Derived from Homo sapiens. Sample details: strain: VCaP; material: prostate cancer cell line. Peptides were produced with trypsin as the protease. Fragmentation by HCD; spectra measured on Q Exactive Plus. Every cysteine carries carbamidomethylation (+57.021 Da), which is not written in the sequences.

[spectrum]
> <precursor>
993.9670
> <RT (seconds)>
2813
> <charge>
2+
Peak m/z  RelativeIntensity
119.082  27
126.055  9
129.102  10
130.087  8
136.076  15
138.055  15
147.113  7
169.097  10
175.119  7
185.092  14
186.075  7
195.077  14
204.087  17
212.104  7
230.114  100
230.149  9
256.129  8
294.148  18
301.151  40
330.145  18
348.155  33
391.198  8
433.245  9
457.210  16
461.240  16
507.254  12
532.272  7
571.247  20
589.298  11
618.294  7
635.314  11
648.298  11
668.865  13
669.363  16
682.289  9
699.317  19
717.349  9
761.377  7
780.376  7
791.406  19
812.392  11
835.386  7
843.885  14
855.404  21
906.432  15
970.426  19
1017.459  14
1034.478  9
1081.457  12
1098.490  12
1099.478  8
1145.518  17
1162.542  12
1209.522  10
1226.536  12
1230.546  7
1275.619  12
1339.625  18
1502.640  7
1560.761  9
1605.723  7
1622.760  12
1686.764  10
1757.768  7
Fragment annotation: 147.11 y1+ | 294.15 y2+ | 457.21 y3+ | 571.25 y4+ | 699.32 y5+ | 855.40 y7+ | 970.43 y8+ | 1098.49 y9+ | 1226.54 y10+ | 1339.63 y11+ | 1686.76 y14+ | 843.89 y14++ | 230.11 b2+ | 301.15 b3+ | 648.30 b6+ | 761.38 b7+ | 129.10 y1-H2O+ | 130.09 y1-NH3+ | 230.15 y2-CH4SO+ | 507.25 y4-CH4SO+ | 635.31 y5-CH4SO+ | 682.29 y5-NH3+ | 791.41 y7-CH4SO+ | 906.43 y8-CH4SO+ | 1081.46 y9-NH3+ | 1162.54 y10-CH4SO+ | 1209.52 y10-NH3+ | 835.39 y14-NH3++ | 212.10 b2-H2O+ | 169.10 int. AP | 185.09 int. PS | 256.13 int. APS | 330.15 int. PSY-H2O | 348.16 int. PSY | 461.24 int. PSYL | 589.30 int. PSYLQ | 136.08 immonium Y
Proposed sequence: TQAPSYLQQN(deam)GVQNYM(ox)K (very high)
Modifications: deamidation on N10 and oxidation on M16
Molecular formula: C85H131N23O30S
Calculated monoisotopic mass: 1985.9153 Da
Error: +2.1 ppm
Share of listed intensity explained: 67%
Bonds covered: 12 of 16
From protein: Cullin-5 (CUL5, Q93034)
Observed mass: 1985.919 Da